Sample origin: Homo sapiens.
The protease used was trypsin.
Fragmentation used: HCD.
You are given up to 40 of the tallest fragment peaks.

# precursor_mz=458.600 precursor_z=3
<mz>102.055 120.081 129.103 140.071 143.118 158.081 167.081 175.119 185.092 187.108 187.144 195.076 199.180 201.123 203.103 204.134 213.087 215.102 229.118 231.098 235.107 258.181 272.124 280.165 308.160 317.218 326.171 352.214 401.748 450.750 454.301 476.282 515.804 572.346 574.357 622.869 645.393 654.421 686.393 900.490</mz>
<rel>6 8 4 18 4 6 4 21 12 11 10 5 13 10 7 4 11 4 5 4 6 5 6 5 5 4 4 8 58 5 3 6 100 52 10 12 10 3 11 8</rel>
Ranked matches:
#1 ETLIDVARTSLR (90%)
Mods: none
Molecular formula: C58H104N18O20
Cleavages seen: 7 of 11
Protein's organism: Homo sapiens
Observed mass: 1372.778 Da
Ion assignments: 102.055 a1; 175.119 y1; 187.108 internal DV-CO; 201.123 internal SL; 203.103 a2; 213.087 b2-H2O; 215.102 internal DV; 229.118 internal ID; 231.098 b2; 326.171 b3-H2O; 352.214 y6²⁺; 401.748 y7²⁺; 450.750 y8-NH3²⁺; 476.282 y4; 515.804 y9²⁺; 572.346 y10²⁺; 622.869 y11²⁺; 686.393 y6-NH3; 900.490 y8-NH3